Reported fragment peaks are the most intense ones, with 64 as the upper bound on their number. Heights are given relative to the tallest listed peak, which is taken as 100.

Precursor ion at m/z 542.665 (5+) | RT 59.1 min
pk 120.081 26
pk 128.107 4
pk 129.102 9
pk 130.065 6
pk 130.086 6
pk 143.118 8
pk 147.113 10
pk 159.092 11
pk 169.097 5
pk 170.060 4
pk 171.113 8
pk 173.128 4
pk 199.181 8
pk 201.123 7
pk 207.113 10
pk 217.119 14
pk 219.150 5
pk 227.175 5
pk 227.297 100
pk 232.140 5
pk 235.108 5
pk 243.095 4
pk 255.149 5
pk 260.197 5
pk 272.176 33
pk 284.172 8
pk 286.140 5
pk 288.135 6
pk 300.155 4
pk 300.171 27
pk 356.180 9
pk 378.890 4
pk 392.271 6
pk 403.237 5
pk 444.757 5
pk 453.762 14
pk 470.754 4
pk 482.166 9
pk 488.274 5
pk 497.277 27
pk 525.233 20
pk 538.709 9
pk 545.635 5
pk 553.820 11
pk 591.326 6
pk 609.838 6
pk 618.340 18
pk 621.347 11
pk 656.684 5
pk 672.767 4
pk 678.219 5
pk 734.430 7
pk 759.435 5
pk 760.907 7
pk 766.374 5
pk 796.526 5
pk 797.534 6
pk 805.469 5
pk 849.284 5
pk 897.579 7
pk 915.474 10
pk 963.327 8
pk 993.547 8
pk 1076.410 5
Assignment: M[Oxidation]HDYDGNNLLDGLELSTAITHVHK (99%)
Elemental formula: C116H181N33O40S | Calculated mass: 2708.2864 Da | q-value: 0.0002 | Species: Homo sapiens
Peak assignments:
129.10 y_1-H2O
130.09 y_1-NH3
147.11 y_1
284.17 y_2
286.14 LDG internal
300.16 GLE internal
403.24 y_7^2
444.76 y_8-H2O^2
453.76 y_8^2
482.17 b_8^2
488.27 y_9-H2O^2
497.28 y_9^2
538.71 b_9^2
553.82 y_10^2
618.34 y_11^2
621.35 y_5
672.77 b_12-NH3^2
678.22 b_5
734.43 y_6
760.91 y_14^2
805.47 y_7
849.28 b_7
963.33 b_8
993.55 y_9
1076.41 b_9

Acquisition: Sample: Homo sapiens. Tissue was pulverised and extracted in RIPA buffer. EVs were isolated by collagenase digestion, size exclusion chromatography and density gradient ultracentrifugation. Digestion used the PreOmics iST kit (Lys-C/trypsin). Label-free LC-MS/MS was run on an Orbitrap Exploris 480. Digestion enzyme: trypsin. MS instrument: Orbitrap Exploris 480 | fragmentation: HCD.